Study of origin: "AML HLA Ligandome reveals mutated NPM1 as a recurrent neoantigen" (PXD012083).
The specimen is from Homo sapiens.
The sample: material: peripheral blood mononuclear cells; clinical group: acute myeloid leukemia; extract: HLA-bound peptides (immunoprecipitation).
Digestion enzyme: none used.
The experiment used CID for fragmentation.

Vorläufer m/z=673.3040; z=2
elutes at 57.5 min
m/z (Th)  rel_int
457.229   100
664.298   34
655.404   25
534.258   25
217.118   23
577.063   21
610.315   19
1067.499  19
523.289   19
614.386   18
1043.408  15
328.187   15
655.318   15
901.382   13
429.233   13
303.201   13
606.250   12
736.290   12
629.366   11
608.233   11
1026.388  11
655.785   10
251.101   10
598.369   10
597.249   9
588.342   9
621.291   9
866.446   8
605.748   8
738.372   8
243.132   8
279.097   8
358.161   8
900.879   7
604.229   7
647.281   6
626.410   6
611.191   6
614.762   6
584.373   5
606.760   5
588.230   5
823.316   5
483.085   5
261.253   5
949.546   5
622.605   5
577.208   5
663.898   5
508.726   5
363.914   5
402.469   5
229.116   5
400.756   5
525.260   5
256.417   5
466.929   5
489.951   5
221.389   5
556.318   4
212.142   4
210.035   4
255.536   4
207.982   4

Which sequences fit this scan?
DYSNQQSGYGKV
Assignment confidence: 99%

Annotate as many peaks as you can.
y3 (303.201), y5 (523.289), y6 (610.315), y7 (738.372), y8 (866.446), y10 (1067.499), y10^2 (534.258), b2 (279.097), b5 (608.233), b6 (736.290), b7 (823.316), b9 (1043.408), b11^2 (614.762), y10-H2O^2 (525.260), b9-NH3 (1026.388), b11-H2O^2 (605.748), b11-NH3^2 (606.250), a2 (251.101), p-H2O^2 (664.298)

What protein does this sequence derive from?
Heterogeneous nuclear ribonucleoprotein D0 (HNRNPD, Q14103), residues 331 to 342.